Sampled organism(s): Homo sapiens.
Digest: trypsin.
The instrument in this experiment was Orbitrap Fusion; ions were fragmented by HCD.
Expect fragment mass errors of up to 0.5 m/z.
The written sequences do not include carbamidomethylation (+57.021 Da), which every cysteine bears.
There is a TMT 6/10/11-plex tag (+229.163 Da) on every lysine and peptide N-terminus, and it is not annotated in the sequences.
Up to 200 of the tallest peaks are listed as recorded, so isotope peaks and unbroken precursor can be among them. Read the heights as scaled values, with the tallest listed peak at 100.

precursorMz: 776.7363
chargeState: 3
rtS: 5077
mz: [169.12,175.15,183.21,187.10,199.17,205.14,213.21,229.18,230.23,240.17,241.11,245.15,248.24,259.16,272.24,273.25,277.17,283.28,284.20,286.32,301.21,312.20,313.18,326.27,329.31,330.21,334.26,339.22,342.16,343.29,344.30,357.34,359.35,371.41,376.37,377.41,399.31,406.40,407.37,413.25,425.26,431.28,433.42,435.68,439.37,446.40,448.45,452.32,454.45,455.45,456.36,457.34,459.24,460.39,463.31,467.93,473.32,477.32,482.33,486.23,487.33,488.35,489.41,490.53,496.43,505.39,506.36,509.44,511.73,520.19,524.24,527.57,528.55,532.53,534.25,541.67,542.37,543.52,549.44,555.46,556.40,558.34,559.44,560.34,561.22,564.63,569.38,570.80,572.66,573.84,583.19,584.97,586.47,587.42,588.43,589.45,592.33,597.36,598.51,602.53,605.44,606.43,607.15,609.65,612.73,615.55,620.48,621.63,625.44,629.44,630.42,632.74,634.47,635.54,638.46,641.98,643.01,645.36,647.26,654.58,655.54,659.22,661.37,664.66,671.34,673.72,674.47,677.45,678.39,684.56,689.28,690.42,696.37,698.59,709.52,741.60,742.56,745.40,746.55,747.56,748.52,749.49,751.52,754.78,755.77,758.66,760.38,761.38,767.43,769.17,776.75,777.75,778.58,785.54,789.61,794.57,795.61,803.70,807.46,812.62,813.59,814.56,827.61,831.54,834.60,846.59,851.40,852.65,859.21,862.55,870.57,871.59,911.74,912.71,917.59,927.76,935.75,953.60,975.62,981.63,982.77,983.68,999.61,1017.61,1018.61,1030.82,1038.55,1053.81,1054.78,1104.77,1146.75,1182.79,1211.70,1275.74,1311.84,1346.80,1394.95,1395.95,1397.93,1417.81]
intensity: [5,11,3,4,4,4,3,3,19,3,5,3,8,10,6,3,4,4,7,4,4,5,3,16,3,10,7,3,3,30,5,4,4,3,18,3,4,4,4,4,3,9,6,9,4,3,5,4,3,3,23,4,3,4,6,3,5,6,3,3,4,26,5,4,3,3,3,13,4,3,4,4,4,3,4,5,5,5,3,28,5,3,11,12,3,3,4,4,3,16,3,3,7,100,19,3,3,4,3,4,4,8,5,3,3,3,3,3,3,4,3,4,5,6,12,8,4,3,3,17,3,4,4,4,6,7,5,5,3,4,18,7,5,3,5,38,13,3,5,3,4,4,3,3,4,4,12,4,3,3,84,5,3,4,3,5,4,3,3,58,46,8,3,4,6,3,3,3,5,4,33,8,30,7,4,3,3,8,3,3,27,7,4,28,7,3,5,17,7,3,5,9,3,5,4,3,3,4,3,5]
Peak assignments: y1+ +R = 175.15; y3+ +PA = 343.29; y4+ +L = 456.36; y5+ +V = 555.46; y6+ +V = 654.58; y7+ +S = 741.60; y8+ +A = 812.62; y9+ +V = 911.74; y10+ +A = 982.77; y11+ +A = 1053.81; y12+ +E = 1182.79; y13+ +E = 1311.84; b1+ +E = 359.35; b2+ +E = 488.35; b3+ +V = 587.42; b4+ +P = 684.56; b6+ +EG = 870.57; b7+ +M(ox) = 1017.61; b7++ = 509.44; b8++ +E = 573.84; b9+ +E = 1275.74; b9++ = 638.46; b10+ +A = 1346.80; b11+ +A = 1417.81; y3-NH3+ = 326.27; a2+ = 460.39; a3+ = 559.44; y4+ isotope = 457.34; b2+ isotope = 489.41; y5+ isotope = 556.40; b3+ isotope = 588.43; y6+ isotope = 655.54; y7+ isotope = 742.56; y9+ isotope = 912.71; y10+ isotope = 983.68; b7+ isotope = 1018.61; y11+ isotope = 1054.78
Hits:
  EEVPEGM(ox)EEAAVASVVLPAR 99%
PTMs: oxidation on M7; Formula: C97[13C]4H167N24[15N]O35S; Theoretical neutral mass: 2327.1882 Da; Mass error: -0.5 ppm; Matched intensity: 43%; Backbone bonds with an ion: 17 of 19; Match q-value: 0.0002; Order not shown by the fragments: E5-G6, P18-A19